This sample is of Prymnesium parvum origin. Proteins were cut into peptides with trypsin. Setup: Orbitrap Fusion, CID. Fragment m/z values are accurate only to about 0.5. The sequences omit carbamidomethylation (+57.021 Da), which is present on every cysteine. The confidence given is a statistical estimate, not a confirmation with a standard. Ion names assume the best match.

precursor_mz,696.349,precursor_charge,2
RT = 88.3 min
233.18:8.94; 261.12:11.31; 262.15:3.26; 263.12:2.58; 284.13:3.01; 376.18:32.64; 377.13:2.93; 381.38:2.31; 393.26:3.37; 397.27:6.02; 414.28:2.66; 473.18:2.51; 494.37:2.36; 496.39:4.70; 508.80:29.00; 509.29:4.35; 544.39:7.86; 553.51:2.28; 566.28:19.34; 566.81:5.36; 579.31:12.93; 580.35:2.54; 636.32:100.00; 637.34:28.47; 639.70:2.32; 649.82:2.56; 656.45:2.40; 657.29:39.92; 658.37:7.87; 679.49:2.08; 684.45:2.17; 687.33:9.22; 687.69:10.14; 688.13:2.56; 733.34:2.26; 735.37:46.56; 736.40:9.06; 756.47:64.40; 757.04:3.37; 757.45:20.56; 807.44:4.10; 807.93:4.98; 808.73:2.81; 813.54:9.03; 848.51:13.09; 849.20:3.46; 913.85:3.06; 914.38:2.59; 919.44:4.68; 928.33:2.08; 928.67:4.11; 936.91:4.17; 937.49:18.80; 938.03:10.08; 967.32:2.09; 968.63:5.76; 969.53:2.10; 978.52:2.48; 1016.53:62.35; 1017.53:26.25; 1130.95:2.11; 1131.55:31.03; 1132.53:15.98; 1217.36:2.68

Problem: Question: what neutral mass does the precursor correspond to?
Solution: Using (m/z − 1.00728) × 2, the mass is 1390.683 Da.

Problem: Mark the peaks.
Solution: 262.15 [y2+ +SR] | 393.26 [y3+ +M] | 579.31 [y5+ +GE] | 636.32 [y6+ +G] | 735.37 [y7+ +V] | 848.51 [y8+ +L] | 919.44 [y9+ +A] | 1016.53 [y10+ +P] | 508.80 [y10++] | 1131.55 [y11+ +D] | 566.28 [y11++] | 261.12 [b2+ +LF] | 376.18 [b3+ +D] | 473.18 [b4+ +P] | 544.39 [b5+ +A] | 657.29 [b6+ +L] | 756.47 [b7+ +V] | 813.54 [b8+ +G] | 233.18 [a2+] | 687.69 [p-H2O++] | 377.13 [b3+ M+1] | 580.35 [y5+ M+1] | 637.34 [y6+ M+1] | 658.37 [b6+ M+1] | 736.40 [y7+ M+1] | 1017.53 [y10+ M+1] | 1132.53 [y11+ M+1]

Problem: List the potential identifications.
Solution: LFDPALVGGEMSR
Probability correct: 0.99

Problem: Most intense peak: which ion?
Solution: m/z 636.32 = y6+; the last 6 residues (GGEMSR), charge 1+.